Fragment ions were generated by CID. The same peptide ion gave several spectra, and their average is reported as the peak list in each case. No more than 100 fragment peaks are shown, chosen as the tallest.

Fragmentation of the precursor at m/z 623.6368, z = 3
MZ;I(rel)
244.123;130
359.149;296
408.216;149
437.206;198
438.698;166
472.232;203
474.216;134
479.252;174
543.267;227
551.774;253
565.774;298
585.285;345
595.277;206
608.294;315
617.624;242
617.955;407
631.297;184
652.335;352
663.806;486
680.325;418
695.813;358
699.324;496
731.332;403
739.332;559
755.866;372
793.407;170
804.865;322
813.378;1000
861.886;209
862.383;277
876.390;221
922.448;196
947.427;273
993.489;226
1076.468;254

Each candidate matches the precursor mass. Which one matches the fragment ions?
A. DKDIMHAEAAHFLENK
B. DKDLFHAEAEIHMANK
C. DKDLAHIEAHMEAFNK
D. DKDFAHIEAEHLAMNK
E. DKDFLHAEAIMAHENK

DKDLAHIEAHMEAFNK, listed as C.

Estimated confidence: near certain
Labelled peaks: y14++ 813.378 | y6+ 739.332 | y12++ 699.324 | y11++ 663.806 | b6+ 680.325 | precursor-NH3+++ 617.955 | b13++ 731.332 | y13++ 755.866 | b12++ 695.813 | a6+ 652.335 | y15+++ 585.285 | b14++ 804.865 | y5+ 608.294 | b10++ 565.774 | b3+ 359.149 | b15++ iso1 862.383 | y8+ 947.427 | y9+ 1076.468 | precursor-H2O+++ 617.624 | b5+ 543.267 | b9+ 993.489 | y7+ 876.390 | b15++ 861.886 | y10++ 595.277 | b4+ 472.232 | int. DLAH 437.206 | b8+ 922.448 | b11++ 631.297 | y4+ 479.252 | b7+ 793.407 | y7++ 438.698 | y3+ 408.216 | y8++ 474.216 | b2+ 244.123